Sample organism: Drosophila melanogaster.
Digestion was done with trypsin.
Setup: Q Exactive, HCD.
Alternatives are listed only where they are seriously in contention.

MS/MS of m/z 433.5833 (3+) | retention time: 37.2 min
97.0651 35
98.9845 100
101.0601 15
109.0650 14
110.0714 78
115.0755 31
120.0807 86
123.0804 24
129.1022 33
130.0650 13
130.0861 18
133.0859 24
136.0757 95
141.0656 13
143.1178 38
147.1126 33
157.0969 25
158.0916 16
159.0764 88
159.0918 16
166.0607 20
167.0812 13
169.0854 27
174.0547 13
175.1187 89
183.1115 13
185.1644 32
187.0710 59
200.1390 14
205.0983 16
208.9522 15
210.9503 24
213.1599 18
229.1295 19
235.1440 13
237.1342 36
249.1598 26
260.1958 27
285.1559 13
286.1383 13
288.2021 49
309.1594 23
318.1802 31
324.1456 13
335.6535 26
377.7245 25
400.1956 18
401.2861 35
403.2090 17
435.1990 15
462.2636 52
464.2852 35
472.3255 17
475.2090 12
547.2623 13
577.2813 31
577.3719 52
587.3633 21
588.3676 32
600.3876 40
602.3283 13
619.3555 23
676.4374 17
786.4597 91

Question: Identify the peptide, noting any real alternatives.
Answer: LYVHWQLLAR, 99%

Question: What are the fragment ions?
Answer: 175.1187 (y1) | 472.3255 (y4) | 600.3876 (y5) | 786.4597 (y6) | 462.2636 (y7 2+) | 158.0916 (y1-NH3) | 229.1295 (y2-NH3) | 249.1598 (a2) | 400.1956 (int(YVH)) | 110.0714 (Imm-H) | 136.0757 (Imm-Y) | 159.0918 (Imm-W)

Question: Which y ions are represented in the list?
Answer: y1, y4, y5, y6 and y7.

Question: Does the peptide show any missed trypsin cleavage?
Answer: Count: 0.

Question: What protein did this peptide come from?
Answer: Larval serum protein 2 (Lsp2, Q24388), residues 260 to 269.